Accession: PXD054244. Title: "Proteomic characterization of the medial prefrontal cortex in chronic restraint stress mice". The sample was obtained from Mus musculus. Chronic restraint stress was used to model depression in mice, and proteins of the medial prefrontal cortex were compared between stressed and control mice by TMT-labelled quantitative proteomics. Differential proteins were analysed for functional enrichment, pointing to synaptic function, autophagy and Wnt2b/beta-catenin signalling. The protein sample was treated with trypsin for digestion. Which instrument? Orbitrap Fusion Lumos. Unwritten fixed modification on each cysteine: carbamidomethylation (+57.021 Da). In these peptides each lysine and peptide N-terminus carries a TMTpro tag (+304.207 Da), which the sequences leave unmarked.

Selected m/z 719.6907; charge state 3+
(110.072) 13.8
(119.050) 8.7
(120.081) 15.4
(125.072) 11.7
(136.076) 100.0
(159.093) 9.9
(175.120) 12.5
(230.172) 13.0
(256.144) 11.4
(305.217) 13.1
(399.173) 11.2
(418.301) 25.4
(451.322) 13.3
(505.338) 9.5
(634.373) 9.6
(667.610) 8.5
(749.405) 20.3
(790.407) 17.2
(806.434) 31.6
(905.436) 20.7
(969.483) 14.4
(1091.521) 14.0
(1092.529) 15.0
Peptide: ISEDGYPWDMVFHTR (prob. 0.99)
Modified residues: only the fixed ones
Molecular formula: C92[13C]7H142N22[15N]2O28S
Mass error: +8.4 ppm
Matched intensity: 82%
Backbone bonds with an ion: 10 of 14
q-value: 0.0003
Protein: Dimethylaniline monooxygenase [N-oxide-forming] 2 (Fmo2, Q8K2I3)
Observed mass: 2156.050 Da
Ion assignments:
110.072: Imm-H
120.081: Imm-F
136.076: Imm-Y
159.093: Imm-W
175.120: y(1)
305.217: whole tag
418.301: b(1)
505.338: b(2)
634.373: b(3)
749.405: b(4)
790.407: y(6)
806.434: b(5)
905.436: y(7)
969.483: b(6)
1091.521: y(8)
1092.529: y(8) isotope